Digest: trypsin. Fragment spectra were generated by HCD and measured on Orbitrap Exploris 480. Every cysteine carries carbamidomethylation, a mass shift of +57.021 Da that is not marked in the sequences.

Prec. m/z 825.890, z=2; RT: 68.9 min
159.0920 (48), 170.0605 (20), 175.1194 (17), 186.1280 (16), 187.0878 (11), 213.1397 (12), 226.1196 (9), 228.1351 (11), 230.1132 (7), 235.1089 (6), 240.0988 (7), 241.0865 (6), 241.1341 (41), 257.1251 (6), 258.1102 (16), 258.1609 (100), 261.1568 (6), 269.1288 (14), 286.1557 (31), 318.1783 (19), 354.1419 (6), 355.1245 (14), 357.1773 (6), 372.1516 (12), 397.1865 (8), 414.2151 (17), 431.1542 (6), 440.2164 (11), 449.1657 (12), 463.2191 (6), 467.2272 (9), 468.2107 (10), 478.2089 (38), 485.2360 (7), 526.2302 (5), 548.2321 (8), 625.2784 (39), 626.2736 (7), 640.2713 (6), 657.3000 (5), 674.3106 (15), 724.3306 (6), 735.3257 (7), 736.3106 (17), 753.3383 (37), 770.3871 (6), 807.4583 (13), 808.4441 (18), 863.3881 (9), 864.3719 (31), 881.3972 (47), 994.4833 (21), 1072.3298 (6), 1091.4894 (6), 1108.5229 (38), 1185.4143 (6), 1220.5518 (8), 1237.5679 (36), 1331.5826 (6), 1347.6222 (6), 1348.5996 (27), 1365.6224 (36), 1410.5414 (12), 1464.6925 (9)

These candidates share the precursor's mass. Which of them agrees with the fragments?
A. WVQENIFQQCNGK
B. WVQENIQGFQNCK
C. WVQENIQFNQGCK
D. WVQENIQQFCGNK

D, that is, WVQENIQQFCGNK. Matches (b and y ions) = 12 for A, 11 for B, 11 for C and 15 for D.

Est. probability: 0.99
Peak identities: y2 at 261.1568, y3 at 318.1783, y4 at 478.2089, y5 at 625.2784, y6 at 753.3383, y7 at 881.3972, y8 at 994.4833, y9 at 1108.5229, y10 at 1237.5679, y11 at 1365.6224, y12 at 1464.6925, b2 at 286.1557, b3 at 414.2151, b5 at 657.3000, b6 at 770.3871, y6-NH3 at 736.3106, y7-NH3 at 864.3719, y9-NH3 at 1091.4894, y10-NH3 at 1220.5518, y11-H2O at 1347.6222, y11-NH3 at 1348.5996, y11-H2O(2+) at 674.3106, b3-NH3 at 397.1865, b4-NH3 at 526.2302, b5-NH3 at 640.2713, a2 at 258.1609, int VQ at 228.1351, int QE-CO at 230.1132, int QE-H2O at 240.0988, int QQ at 257.1251, int QE at 258.1102, int QEN-H2O at 354.1419, int VQE at 357.1773, int QEN at 372.1516, int QENI at 485.2360, W immonium at 159.0920